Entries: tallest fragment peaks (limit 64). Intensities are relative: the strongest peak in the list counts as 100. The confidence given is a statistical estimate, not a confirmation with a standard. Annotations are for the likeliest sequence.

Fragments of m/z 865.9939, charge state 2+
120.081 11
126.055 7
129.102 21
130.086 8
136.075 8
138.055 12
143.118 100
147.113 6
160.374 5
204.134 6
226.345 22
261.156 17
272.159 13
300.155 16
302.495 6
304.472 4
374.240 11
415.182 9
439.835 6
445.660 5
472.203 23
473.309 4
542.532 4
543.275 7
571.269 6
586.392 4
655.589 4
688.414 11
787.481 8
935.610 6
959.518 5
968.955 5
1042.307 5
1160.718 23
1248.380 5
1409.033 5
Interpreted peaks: 147.113 is y(1); 204.134 is y(2); 261.156 is y(3); 374.240 is y(4); 473.309 is y(5); 586.392 is y(6); 935.610 is y(9); 1160.718 is y(11); 300.155 is b(2); 415.182 is b(3); 472.203 is b(4); 571.269 is b(5); 129.102 is y(1)-18; 130.086 is y(1)-17; 143.118 is a(1); 272.159 is a(2); 543.275 is a(5); 688.414 is PQHLVL internal
Proposed peptide: [+57.0215]-IEDGVPQHLVLVLGGK
Assignment confidence: favoured, 70%
Competing matches: something else - outside chance, 30%

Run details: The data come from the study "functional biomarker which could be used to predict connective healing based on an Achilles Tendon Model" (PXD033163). Species: Homo sapiens. Sample conditions: material: Achilles tendon biopsy; clinical group: acute Achilles tendon rupture; method: C18 nanoLC, Q Exactive HF, data-dependent HCD. The digest was prepared with trypsin. Fragmentation | HCD.